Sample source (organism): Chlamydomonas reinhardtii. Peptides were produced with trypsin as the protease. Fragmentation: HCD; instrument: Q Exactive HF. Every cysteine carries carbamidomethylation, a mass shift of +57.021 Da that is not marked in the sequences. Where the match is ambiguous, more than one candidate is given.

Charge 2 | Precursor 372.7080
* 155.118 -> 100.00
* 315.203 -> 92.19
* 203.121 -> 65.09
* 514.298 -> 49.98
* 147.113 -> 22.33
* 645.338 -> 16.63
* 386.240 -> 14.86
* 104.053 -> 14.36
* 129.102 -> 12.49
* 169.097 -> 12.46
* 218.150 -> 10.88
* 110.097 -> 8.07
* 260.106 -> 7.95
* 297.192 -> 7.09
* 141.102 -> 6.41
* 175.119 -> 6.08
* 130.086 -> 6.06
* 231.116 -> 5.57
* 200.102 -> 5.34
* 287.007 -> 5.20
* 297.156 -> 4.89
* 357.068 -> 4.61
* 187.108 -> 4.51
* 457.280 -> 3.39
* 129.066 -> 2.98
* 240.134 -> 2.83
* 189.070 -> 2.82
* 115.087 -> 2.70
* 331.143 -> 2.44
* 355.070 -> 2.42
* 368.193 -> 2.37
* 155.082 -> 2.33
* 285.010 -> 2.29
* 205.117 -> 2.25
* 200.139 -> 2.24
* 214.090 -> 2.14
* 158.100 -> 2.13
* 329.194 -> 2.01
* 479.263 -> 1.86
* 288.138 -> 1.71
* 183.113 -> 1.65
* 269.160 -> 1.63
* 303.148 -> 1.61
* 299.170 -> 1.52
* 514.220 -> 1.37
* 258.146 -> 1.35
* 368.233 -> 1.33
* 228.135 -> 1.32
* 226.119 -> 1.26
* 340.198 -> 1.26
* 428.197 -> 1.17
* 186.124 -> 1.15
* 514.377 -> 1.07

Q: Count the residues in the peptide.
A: It contains 8 residues.

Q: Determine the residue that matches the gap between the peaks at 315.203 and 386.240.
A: A residue mass of 71.037, that of alanine (A), matches the observed gap of 71.037.

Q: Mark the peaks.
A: imm M = 104.053 | int GA = 129.066 | y1-H2O = 129.102 | y1-NH3 = 130.086 | int AP-CO = 141.102 | y1 = 147.113 | int AP = 169.097 | int MG = 189.070 | int GAA = 200.102 | y2-H2O = 200.139 | a2 = 203.121 | y2 = 218.150 | b2 = 231.116 | int AAP = 240.134 | int MGA = 260.106 | b3 = 288.138 | int GAAP = 297.156 | y3-H2O = 297.192 | y3 = 315.203 | int MGAA = 331.143 | y4 = 386.240 | y5 = 457.280 | y6 = 514.298 | y7 = 645.338

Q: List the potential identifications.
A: VMGAAPAK
Posterior probability: 99%

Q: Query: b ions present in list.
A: b2 and b3.

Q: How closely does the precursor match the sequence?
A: m/z (calc) = 372.7073; error = +1.9 ppm.